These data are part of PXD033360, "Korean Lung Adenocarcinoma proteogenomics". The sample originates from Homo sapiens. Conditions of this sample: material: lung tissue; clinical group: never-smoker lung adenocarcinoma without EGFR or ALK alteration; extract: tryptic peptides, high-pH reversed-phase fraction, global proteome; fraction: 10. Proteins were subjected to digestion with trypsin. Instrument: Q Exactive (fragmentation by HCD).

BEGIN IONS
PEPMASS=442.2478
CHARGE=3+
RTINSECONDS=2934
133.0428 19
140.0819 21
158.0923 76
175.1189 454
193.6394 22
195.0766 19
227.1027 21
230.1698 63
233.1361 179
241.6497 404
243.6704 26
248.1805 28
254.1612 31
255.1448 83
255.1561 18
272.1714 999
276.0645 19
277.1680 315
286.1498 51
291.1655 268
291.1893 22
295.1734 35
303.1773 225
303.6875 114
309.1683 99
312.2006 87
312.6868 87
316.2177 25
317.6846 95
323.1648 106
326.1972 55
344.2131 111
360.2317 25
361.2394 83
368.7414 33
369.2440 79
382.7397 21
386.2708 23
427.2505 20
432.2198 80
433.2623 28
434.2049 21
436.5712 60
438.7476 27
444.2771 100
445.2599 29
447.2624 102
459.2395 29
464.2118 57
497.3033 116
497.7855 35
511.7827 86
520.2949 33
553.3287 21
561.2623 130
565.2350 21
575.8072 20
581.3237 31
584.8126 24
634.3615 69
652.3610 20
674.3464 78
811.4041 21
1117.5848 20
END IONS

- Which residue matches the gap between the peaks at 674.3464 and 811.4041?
  The gap equals 137.0577 and corresponds to histidine (H), which has a residue mass of 137.0589.

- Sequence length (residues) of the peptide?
  Peptide length = 8 residues.

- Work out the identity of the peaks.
  y1 175.12, y2 303.18, y3 432.22, y4 561.26, y5 674.35, y6 811.40, b1 386.27, b1++ 193.64, b3++ 326.20, b4++ 382.74, b5++ 447.26, b6++ 511.78, b7++ 575.81, y1-NH3 158.09, y2-NH3 286.15, b2-NH3 497.30, b3-NH3 634.36, b3-NH3++ 317.68, b5-NH3++ 438.75, precursor-NH3+++ 436.57, whole tag 230.17

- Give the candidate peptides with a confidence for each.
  {"[+229.1629]-RQHLEEQR": "99%"}

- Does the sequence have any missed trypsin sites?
  Yes; the enzyme missed 1, after R1.

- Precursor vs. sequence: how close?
  Computed m/z 442.2476, giving +0.4 ppm error.

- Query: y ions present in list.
  y1, y2, y3, y4, y5 and y6.